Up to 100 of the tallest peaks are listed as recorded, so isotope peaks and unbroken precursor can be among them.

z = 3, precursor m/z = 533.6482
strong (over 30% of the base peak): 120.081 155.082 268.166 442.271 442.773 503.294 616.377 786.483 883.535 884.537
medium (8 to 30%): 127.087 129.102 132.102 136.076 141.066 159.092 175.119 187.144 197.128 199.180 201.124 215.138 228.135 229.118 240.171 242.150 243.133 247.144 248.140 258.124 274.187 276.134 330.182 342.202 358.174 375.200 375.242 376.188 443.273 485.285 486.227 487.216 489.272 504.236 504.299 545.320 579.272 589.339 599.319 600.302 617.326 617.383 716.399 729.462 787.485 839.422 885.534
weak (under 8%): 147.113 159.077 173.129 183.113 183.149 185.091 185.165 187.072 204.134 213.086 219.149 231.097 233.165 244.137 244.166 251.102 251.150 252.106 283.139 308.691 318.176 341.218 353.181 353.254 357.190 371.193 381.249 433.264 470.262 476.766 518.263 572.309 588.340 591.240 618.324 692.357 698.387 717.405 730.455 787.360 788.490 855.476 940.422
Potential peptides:
#1 QFVELVPGIIQTVR	99%
Mods: none
Bonds covered: 10 of 13
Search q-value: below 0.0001
Source protein: Importin-5 (NEMVEDRAFT_v1g235624, A7SKV7)
Location: 195-208
Protein's organism: Nematostella vectensis
Measured neutral mass: 1597.923 Da
Order not fixed by the main ion series: Q1-F2, E4-L5, Q11-T12
Ion assignments:
ion	m/z
immonium F	120.081
int PG-CO	127.087
int PG	155.082
int TV-CO	173.129
y1	175.119
int TV-H2O	183.113
int VP	197.128
int TV	201.124
int EL-CO	215.138
int FV-CO	219.149
int VE	229.118
int IQ	242.150
int EL	243.133
int EL iso1	244.137
int FV	247.144
a2	248.140
b2-H2O	258.124
int PGI	268.166
y2	274.187
b2	276.134
y5(2+)	308.691
int VEL	342.202
b3-H2O	357.190
b3-NH3	358.174
b3	375.200
int FVE	376.188
int PGII	381.249
y8-H2O(2+)	433.264
y8(2+)	442.271
y8(2+) iso1	442.773
y8(2+) iso2	443.273
y4-H2O	485.285
b4-NH3	487.216
int FVEL	489.272
y4	503.294
y4 iso1	504.299
b5-H2O	599.319
b5-NH3	600.302
y5	616.377
b5	617.326
y5 iso1	617.383
b5 iso1	618.324
b6-H2O	698.387
b6	716.399
b6 iso1	717.405
y6	729.462
y7	786.483
y7 iso1	787.485
y7 iso2	788.490
y8	883.535
y8 iso1	884.537
y8 iso2	885.534

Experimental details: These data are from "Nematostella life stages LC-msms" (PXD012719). This one is from Nematostella vectensis. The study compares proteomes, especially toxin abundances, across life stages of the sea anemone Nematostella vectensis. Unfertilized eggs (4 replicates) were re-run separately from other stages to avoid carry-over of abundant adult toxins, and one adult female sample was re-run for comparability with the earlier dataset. Digestion protease: trypsin. Note that the data were acquired on Q Exactive with HCD fragmentation.